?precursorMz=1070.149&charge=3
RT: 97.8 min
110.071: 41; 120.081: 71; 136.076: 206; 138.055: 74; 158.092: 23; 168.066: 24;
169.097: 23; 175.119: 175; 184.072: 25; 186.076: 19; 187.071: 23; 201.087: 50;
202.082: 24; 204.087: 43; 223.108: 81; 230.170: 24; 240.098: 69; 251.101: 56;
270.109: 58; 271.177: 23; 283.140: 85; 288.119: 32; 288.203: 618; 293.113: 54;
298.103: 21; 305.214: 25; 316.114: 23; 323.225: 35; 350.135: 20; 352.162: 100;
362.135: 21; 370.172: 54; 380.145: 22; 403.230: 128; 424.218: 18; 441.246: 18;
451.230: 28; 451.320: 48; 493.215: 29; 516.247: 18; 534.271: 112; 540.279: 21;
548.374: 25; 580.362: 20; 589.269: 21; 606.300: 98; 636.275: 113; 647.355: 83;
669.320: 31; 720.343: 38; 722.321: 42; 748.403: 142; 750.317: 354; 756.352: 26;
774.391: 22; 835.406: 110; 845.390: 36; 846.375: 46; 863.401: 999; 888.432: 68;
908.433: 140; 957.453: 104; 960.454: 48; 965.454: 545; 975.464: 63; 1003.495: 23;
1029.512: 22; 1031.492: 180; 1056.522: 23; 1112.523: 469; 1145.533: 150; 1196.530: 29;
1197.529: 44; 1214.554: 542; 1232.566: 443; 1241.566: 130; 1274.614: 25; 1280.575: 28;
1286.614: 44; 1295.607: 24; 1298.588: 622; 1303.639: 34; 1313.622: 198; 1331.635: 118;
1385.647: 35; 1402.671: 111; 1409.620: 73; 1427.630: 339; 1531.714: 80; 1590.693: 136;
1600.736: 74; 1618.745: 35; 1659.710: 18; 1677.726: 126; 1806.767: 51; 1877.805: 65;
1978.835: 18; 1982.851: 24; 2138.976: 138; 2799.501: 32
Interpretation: (ac)-TNPSGHNLPANSVAESYEGEFGC(cam)TLMDLR (confident)
Mods: acetylation on the N-terminus and carbamidomethylation on C23
Chemical formula: C135H206N38O49S2
Matched intensity: 87%
Peak assignments: 110.07 [imm H], 120.08 [imm F], 136.08 [imm Y], 158.09 [y_1-NH3], 169.10 [int(PA)], 175.12 [y_1], 184.07 [int(NS-H2O)], 187.07 [int(EG)], 201.09 [int(AE)], 202.08 [int(NS)], 223.11 [int(SY-CO)], 240.10 [b_2-H2O], 251.10 [int(SY)], 270.11 [int(AES-H2O)], 271.18 [y_2-NH3], 283.14 [int(PAN)], 288.12 [int(AES)], 288.20 [y_2], 293.11 [int(YE)], 298.10 [int(EGE-H2O)], 316.11 [int(EGE)], 350.14 [int(YEG)], 362.14 [int(ESY-H2O)], 370.17 [int(PANS)], 380.15 [int(ESY)], 403.23 [y_3], 493.22 [int(PSGHN)], 516.25 [b_10²⁺], 534.27 [y_4], 540.28 [int(PANSVA)], 606.30 [int(PSGHNL)], 636.28 [b_6], 647.36 [y_5], 722.32 [a_7], 748.40 [y_6], 750.32 [b_7], 835.41 [a_8], 845.39 [b_8-H2O], 846.38 [b_8-NH3], 863.40 [b_8], 908.43 [y_7], 960.45 [b_9], 965.45 [y_8], 1003.50 [a_10], 1031.49 [b_10], 1112.52 [y_9], 1145.53 [b_11], 1214.55 [b_12-H2O], 1232.57 [b_12], 1241.57 [y_10], 1280.58 [y_11-H2O], 1298.59 [y_11], 1303.64 [a_13], 1313.62 [b_13-H2O], 1331.64 [b_13], 1385.65 [b_14-NH3], 1402.67 [b_14], 1409.62 [y_12-H2O], 1427.63 [y_12], 1531.71 [b_15], 1590.69 [y_13], 1600.74 [b_16-H2O], 1618.75 [b_16], 1659.71 [y_14-H2O], 1677.73 [y_14], 1806.77 [y_15], 1877.81 [y_16]

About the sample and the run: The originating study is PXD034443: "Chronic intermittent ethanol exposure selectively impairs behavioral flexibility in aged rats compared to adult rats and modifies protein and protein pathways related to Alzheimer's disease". The origin of the sample is Rattus norvegicus. Hippocampus homogenized in 8 M urea/HEPES by sonication, reduced with TCEP, alkylated with iodoacetamide, trypsin digested; TMTpro labelled, fractionated, phosphopeptides enriched for phospho runs; analysed on Q Exactive HF. Conditions of this sample: material: hippocampus; time: young adult (8 weeks old at start); tmt mix: ethanol gavage and water gavage rats; fraction: 9. The digestion used trypsin. Which instrument? Q Exactive HF.